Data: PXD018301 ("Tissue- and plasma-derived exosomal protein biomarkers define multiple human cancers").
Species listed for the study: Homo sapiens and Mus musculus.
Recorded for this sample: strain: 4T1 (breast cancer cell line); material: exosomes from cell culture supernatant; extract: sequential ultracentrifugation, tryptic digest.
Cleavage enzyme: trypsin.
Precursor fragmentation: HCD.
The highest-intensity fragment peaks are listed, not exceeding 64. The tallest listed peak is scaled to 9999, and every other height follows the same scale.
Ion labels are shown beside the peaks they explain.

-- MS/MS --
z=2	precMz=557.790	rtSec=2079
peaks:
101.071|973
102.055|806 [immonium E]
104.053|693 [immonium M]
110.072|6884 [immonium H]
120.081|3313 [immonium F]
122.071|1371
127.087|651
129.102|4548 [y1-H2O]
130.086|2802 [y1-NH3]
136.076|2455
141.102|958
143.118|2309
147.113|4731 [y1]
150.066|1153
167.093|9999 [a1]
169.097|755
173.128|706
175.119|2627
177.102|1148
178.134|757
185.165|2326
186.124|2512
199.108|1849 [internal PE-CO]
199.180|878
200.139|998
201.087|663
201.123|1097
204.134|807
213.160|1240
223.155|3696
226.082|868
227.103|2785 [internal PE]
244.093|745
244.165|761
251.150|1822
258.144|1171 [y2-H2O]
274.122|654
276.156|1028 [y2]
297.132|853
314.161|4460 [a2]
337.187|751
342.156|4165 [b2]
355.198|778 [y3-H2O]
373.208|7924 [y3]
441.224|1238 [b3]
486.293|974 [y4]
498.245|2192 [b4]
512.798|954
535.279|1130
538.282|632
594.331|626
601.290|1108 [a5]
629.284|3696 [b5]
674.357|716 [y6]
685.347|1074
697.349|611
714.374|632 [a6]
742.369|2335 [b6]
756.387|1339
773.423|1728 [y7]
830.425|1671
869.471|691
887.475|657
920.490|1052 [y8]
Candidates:
1. [Carbamidomethyl]-HFVGMLPEK [tentative, 55%]
2. H[Carbamidomethyl]FVGMLPEK [speculative, 35%]
Precursor neutral mass: 1113.565 Da